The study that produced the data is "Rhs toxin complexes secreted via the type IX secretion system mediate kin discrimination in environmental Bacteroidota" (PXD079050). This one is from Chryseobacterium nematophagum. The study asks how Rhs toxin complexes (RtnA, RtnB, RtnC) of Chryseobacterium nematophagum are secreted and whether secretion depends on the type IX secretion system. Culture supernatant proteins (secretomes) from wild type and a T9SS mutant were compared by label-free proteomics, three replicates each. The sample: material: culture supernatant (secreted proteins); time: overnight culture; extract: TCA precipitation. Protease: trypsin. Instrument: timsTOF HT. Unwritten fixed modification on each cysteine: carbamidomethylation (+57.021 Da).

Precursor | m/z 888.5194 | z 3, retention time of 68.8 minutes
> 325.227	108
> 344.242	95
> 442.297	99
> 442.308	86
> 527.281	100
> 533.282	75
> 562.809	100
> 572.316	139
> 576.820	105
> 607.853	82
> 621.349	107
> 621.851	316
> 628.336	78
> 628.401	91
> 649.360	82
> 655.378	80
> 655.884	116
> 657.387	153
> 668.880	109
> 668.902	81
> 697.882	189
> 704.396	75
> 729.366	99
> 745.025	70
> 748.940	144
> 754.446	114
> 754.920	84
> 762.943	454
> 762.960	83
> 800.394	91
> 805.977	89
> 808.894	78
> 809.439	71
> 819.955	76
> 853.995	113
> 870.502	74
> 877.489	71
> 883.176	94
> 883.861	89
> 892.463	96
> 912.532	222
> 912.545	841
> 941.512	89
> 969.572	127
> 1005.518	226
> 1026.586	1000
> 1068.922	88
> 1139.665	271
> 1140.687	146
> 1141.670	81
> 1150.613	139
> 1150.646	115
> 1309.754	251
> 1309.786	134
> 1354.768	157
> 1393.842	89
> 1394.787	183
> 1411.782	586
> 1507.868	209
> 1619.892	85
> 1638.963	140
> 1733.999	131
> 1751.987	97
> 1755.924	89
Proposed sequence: TKIVSVNQVSNALGIINPIEEIIAK (0.90)
Modified residues: none
Mass error: +3.5 ppm
Intensity explained: 53%
Bonds covered: 10 of 24
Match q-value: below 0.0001
Stretches of unproven order: T1-V4, S5-V6, N7-Q8, S10-A12, P18-K25
What each peak is: 912.545 = y8; 1026.586 = y9; 1139.665 = y10; 1309.786 = y12; 655.378 = y12++; 442.308 = b4; 628.401 = b6; 870.502 = b8; 969.572 = b9; 621.349 = b12++; 1354.768 = b13; 1411.782 = b14; 762.943 = b15++; 1751.987 = b17; 325.227 = b3-H2O; 576.820 = b11-H2O++; 668.880 = b13-H2O++; 1394.787 = b14-NH3; 697.882 = b14-NH3++; 1507.868 = b15-NH3; 1733.999 = b17-H2O; 655.884 = y12++ 13C